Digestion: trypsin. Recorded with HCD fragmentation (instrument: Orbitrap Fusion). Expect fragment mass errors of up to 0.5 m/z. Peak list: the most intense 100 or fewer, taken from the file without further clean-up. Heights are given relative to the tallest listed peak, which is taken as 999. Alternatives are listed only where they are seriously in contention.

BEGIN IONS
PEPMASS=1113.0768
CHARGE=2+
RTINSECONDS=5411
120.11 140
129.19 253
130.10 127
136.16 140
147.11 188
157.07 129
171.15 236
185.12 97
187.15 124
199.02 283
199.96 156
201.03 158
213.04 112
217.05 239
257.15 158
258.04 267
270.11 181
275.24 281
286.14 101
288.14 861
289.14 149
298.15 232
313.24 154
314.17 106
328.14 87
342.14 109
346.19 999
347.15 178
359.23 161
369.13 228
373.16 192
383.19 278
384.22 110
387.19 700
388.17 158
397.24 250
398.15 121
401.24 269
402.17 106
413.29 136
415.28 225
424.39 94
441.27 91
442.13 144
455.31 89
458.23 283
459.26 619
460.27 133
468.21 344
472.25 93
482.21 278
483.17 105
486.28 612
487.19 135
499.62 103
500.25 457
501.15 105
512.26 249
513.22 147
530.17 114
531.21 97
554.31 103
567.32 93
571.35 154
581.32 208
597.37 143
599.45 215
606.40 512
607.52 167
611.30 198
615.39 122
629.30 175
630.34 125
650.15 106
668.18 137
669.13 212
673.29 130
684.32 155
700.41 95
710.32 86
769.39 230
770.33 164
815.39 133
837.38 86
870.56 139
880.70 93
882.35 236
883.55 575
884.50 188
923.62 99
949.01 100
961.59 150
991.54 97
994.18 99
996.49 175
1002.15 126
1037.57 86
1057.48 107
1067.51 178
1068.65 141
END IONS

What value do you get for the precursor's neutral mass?
2224.139 Da, which is the difference m/z − 1.00728 multiplied by 2.

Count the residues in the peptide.
21 residues long.

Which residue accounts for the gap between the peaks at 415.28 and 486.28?
The residue mass of alanine (A) is 71.04, which matches the gap of 71.00.

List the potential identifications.
1. VVSEAIESGGTQAINYFIAQK	very high, 99%

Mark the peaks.
y1 = 147.11, y2 = 275.24, y3 = 346.19, y4 = 459.26, y5 = 606.40, y6 = 769.39, y7 = 883.55, y8 = 996.49, y9 = 1067.51, y16 2+ = 870.56, b3 = 286.14, b4 = 415.28, b5 = 486.28, b6 = 599.45, b8 = 815.39, y2-H2O = 257.15, y4-H2O = 441.27, b4-H2O = 397.24, b5-H2O = 468.21, b6-H2O = 581.32, b7-H2O = 710.32, a2 = 171.15, a4 = 387.19, a5 = 458.23, a6 = 571.35, a7 = 700.41, imm F = 120.11, imm Y = 136.16, y4 M+1 = 460.27, b5 M+1 = 487.19, y5 M+1 = 607.52, y7 M+1 = 884.50, y9 M+1 = 1068.65

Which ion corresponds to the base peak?
For m/z 346.19, the assignment is y3: the last 3 residues (AQK), charge 1+.